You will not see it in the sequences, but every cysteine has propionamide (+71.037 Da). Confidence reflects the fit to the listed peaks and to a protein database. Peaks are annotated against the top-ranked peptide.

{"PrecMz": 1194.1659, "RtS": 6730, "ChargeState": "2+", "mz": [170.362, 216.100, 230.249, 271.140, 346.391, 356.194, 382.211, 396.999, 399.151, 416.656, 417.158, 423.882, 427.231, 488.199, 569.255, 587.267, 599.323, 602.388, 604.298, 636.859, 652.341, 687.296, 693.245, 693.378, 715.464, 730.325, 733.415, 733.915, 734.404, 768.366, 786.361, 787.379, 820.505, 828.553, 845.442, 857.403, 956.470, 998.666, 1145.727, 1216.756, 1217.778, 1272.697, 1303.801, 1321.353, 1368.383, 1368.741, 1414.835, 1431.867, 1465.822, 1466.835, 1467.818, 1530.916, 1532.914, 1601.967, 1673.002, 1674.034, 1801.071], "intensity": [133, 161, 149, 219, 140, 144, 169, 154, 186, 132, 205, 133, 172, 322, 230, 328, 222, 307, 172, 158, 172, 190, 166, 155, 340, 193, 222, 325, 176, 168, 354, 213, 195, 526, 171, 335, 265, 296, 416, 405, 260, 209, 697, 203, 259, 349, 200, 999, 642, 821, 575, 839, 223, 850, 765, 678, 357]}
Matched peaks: 602.388 y5; 715.464 y6 +L; 828.553 y7 +L; 998.666 y9 +AV; 1145.727 y10 +F; 1216.756 y11 +A; 1303.801 y12 +S; 1431.867 y13 +Q; 1530.916 y14 +V; 1601.967 y15 +A; 1673.002 y16 +A; 1801.071 y17 +Q; 587.267 b6; 786.361 b8 +QA; 857.403 b9 +A; 956.470 b10 +V; 1414.835 y13-NH3; 569.255 b6-H2O; 768.366 b8-H2O; 216.100 QS internal; 271.140 AAQ internal
Candidate peptides: {"VETDAAQAAVQSAFAVLLTQLIK": "99%"}
Elemental formula: C107H179N27O34
Calculated monoisotopic mass: 2386.3108 Da
Share of listed intensity explained: 50%
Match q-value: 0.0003
Order not shown by the fragments: V1-A6, A15-V16, T19-K23

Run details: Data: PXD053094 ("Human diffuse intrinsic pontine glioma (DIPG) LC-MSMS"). The sample comes from Homo sapiens. Recorded for this sample: material: anti-Flag immunoprecipitate from whole-cell lysate; extract: Flag affinity pull-down, SDS-PAGE gel bands. Proteolysis: trypsin. Fragmentation: HCD; instrument: Q Exactive HF.